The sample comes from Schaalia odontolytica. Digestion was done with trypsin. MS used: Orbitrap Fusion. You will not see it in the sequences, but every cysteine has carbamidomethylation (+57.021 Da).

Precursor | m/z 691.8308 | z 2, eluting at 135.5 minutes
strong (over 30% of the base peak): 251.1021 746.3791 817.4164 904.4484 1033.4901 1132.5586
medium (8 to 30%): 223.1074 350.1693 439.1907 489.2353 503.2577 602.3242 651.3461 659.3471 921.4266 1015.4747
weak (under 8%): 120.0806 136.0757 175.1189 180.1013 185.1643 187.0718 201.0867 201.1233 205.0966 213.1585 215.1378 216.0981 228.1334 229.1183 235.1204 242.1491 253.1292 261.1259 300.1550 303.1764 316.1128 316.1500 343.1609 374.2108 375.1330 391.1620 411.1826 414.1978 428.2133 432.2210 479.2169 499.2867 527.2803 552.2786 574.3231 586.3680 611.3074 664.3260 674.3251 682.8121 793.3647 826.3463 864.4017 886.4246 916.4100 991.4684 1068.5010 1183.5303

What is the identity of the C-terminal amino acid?
The residue is arginine (R).

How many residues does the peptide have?
Residue count: 14.

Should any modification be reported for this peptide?
No, nothing to report.

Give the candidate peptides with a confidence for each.
SYVESASGVAEGAR
Confidence: 0.99

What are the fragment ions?
136.0757 imm Y, 175.1189 y1, 187.0718 internal EG, 201.0867 internal AE, 201.1233 internal VE-CO, 216.0981 internal ASG, 223.1074 a2, 228.1334 internal GVA, 229.1183 internal VE, 251.1021 b2, 300.1550 internal VAE, 303.1764 y3, 316.1500 internal VES, 350.1693 b3, 432.2210 y4, 479.2169 b4, 503.2577 y5, 602.3242 y6, 659.3471 y7, 746.3791 y8, 817.4164 y9, 904.4484 y10, 1015.4747 y11-H2O, 1033.4901 y11, 1132.5586 y12

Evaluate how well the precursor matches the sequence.
Since the calculated m/z is 691.8310, the error works out to -0.2 ppm.